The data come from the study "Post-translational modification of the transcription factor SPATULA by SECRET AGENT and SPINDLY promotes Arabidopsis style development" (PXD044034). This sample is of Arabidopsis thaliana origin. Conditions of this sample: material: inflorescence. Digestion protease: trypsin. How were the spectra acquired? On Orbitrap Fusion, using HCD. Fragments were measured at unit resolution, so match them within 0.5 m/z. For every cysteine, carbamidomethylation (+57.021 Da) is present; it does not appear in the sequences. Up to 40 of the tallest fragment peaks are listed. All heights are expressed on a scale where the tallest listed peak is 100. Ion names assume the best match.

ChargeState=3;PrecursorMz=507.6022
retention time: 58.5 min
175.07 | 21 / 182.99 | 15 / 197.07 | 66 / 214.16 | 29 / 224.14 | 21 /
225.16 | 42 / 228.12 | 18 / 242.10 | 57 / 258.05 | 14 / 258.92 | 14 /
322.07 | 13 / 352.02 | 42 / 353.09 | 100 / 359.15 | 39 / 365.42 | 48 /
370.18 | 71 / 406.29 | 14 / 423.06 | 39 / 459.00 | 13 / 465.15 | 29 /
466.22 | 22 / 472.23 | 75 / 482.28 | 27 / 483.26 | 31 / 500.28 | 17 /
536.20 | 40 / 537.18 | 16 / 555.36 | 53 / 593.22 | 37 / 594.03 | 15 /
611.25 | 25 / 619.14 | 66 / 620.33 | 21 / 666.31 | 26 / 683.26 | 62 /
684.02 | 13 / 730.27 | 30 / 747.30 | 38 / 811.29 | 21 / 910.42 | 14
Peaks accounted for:
b3-NH3: 353.09
b3: 370.18
y5: 683.26
b2: 242.10
y4: 536.20
y3: 423.06
b4: 483.26
a2: 214.16
b4-H2O: 465.15
y5-NH3: 666.31
b5: 611.25
y1: 175.07
b2-H2O: 224.14
y6: 811.29
y4 iso1: 537.18
y6 2+: 406.29
y7: 910.42
y2: 322.07
Top candidate: QLQLQVQM[Oxidation]LTM[Oxidation]R, probability 0.99
PTMs: oxidation on M8 and oxidation on M11 | Elemental formula: C63H113N19O20S2 | Precursor error: -0.2 ppm | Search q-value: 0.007 | Order taken from the database: Q1-L2